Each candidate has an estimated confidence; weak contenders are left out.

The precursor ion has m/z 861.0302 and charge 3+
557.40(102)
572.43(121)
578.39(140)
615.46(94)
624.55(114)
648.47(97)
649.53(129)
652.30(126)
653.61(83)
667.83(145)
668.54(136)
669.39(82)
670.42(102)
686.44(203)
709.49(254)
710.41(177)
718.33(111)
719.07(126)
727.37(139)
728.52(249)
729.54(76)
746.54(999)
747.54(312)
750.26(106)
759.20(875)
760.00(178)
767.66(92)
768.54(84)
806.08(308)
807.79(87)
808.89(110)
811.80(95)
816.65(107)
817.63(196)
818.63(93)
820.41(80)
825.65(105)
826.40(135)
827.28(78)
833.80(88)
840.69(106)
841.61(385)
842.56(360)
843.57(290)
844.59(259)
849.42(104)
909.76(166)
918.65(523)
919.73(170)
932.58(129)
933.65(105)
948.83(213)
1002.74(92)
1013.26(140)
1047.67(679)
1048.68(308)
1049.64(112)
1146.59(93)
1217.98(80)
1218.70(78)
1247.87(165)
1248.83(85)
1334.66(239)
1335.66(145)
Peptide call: NDAGQAEC[+71.0371]SC[+57.0215]QVTVDDAPASENTK - 35%
Fragment assignments: 578.39 y5, 649.53 y6, 746.54 y7, 817.63 y8, 932.58 y9, 1047.67 y10, 1146.59 y11, 1247.87 y12, 624.55 y12^2+, 948.83 y17^2+, 1013.26 y18^2+, 557.40 b6, 686.44 b7, 1334.66 b12, 667.83 b12^2+, 825.65 b15^2+, 918.65 b17^2+, 1002.74 b19^2+, 1217.98 b23^2+, 728.52 y7-18, 709.49 b13-18^2+, 759.20 b14-18^2+, 816.65 b15-18^2+, 747.54 y7 isotope, 818.63 y8 isotope, 1248.83 y12 isotope, 1335.66 b12 isotope

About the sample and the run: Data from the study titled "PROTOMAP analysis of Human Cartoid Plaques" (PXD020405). The biological material was derived from Homo sapiens. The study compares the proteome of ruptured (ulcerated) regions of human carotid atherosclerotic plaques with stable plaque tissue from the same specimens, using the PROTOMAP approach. Sample details: material: carotid atherosclerotic plaque tissue; clinical group: carotid atherosclerosis; method: SDS-PAGE in-gel tryptic digest, label-free LC-MS/MS; fraction: gel band 4. Peptides were generated by digestion with trypsin. Fragmentation | CID. Fragment tolerance: 0.5 m/z.